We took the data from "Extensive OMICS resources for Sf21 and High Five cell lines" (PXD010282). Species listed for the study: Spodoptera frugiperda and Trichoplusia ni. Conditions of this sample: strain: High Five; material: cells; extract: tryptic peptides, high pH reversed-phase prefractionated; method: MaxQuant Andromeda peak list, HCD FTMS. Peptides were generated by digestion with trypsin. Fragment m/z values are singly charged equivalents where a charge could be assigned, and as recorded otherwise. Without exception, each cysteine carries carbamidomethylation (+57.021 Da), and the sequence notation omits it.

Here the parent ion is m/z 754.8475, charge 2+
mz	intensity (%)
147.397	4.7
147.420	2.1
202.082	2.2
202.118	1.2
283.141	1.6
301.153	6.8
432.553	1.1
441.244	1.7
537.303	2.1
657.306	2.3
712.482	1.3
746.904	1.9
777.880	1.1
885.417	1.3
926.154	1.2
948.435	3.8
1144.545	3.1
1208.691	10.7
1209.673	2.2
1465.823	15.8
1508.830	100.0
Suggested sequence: NSVLM[+15.9949]SGFPHEM[+15.9949]K
Estimated probability: 60%
Not ruled out: NSVIM[+15.9949]SGFPHEM[+15.9949]K (30%)
These differ only by I and L, which have the same mass.
Neutral mass: 1507.680 Da
Identified fragments (first sequence): y5 = 657.31, y8 +SGF = 948.44, b2 +NS = 202.08, b3 +V = 301.15, y10-CH4SO = 1144.55, b3-H2O = 283.14